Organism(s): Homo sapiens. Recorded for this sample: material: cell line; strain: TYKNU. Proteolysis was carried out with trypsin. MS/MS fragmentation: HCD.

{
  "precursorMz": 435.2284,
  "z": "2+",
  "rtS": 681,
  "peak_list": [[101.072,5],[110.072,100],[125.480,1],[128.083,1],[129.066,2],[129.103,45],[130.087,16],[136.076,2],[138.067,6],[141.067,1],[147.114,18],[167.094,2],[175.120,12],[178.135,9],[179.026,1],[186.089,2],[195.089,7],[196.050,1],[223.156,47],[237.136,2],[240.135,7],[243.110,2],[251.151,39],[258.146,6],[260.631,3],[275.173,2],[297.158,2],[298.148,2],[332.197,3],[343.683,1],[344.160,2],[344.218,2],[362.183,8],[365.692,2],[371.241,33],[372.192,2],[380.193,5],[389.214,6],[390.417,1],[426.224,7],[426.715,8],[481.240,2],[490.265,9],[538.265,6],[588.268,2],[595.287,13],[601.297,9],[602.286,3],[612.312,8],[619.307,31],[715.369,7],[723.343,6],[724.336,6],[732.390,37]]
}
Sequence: HLETGGQK (99%)
Formula: C36H60N12O13 | Error: +2.3 ppm | Backbone bonds with an ion: 7 of 7 | Protein: Golgi-specific brefeldin A-resistance guanine nucleotide exchange factor 1 (GBF1, Q92538) | Position in protein: 1523-1530 | Order taken from the database: none
Marked peaks: 101.072 = imm. Q | 110.072 = imm. H | 129.103 = y1-H2O | 130.087 = y1-NH3 | 147.114 = y1 | 186.089 = internal GQ | 223.156 = a2 | 243.110 = internal GGQ | 251.151 = b2 | 258.146 = y2-NH3 | 260.631 = b5-H2O 2+ | 275.173 = y2 | 298.148 = b6 2+ | 332.197 = y3 | 344.160 = internal TGGQ | 362.183 = b3-H2O | 372.192 = y4-NH3 | 380.193 = b3 | 389.214 = y4 | 426.224 = parent-H2O 2+ | 426.715 = parent-NH3 2+ | 481.240 = b4 | 490.265 = y5 | 538.265 = b5 | 595.287 = b6 | 601.297 = y6-H2O | 602.286 = y6-NH3 | 619.307 = y6 | 715.369 = y7-NH3 | 723.343 = b7 | 732.390 = y7